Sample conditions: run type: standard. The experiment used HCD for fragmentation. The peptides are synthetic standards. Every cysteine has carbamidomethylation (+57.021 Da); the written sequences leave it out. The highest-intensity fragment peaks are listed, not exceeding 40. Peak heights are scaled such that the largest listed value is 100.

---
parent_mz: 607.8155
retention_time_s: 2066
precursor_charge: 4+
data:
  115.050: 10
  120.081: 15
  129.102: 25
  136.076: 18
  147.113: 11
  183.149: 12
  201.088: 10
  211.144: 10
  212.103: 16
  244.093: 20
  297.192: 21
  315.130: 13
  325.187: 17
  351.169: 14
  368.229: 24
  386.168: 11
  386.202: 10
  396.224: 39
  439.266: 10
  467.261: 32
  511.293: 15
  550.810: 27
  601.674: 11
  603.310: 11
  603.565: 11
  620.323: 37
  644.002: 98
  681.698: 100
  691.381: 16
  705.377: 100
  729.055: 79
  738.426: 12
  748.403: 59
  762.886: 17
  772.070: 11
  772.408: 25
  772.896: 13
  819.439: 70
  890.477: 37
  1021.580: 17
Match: GGEAALASARPATDCLRSGLAVER, probability 90%
Mods: only the fixed ones
Matched intensity: 51%
Observed mass: 2427.233 Da
Peaks accounted for: [(772.90, "y14++"), (620.32, "y17+++"), (644.00, "y18+++"), (681.70, "y19+++"), (705.38, "y20+++"), (729.06, "y21+++"), (772.07, "y22+++"), (115.05, "b2"), (244.09, "b3"), (315.13, "b4"), (386.17, "b5"), (386.20, "y3-NH3"), (603.31, "prec-H2O++++"), (201.09, "int EA"), (603.57, "prec-H2O++++ M+1"), (772.41, "y22+++ M+1")]